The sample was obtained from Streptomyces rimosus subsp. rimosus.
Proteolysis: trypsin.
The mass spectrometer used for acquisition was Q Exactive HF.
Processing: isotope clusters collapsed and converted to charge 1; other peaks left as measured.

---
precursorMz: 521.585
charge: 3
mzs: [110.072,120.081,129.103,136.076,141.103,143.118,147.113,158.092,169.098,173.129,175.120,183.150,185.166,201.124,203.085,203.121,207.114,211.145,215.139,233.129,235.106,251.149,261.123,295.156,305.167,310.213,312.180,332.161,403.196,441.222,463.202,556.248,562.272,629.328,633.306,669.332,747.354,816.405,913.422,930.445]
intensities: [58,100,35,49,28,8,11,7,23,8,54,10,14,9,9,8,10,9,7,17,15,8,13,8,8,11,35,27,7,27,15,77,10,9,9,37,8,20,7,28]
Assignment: APYAMVNFIDEHR, very strong
Backbone bonds with an ion: 10 of 12 | Source protein: GAF domain protein (SRIMR7_05640, A0ABY3YV30) | Protein's organism: Streptomyces rimosus | Neutral mass: 1561.733 Da | Residues whose order the peaks leave open: A1-P2, M5-V6
Annotated peaks:
y1	175.120
y2	312.180
y3	441.222
y4	556.248
y5	669.332
y6	816.405
y7	930.445
b2	169.098
b3	332.161
b4	403.196
b6	633.306
b7	747.354
y1-NH3	158.092
y7-NH3	913.422
a2	141.103
int. AM	203.085
int. YA-CO	207.114
int. PY-CO	233.129
int. YA	235.106
int. PY	261.123
int. PYAM	463.202
int. PYAMV	562.272
imm(H)	110.072
imm(F)	120.081
imm(Y)	136.076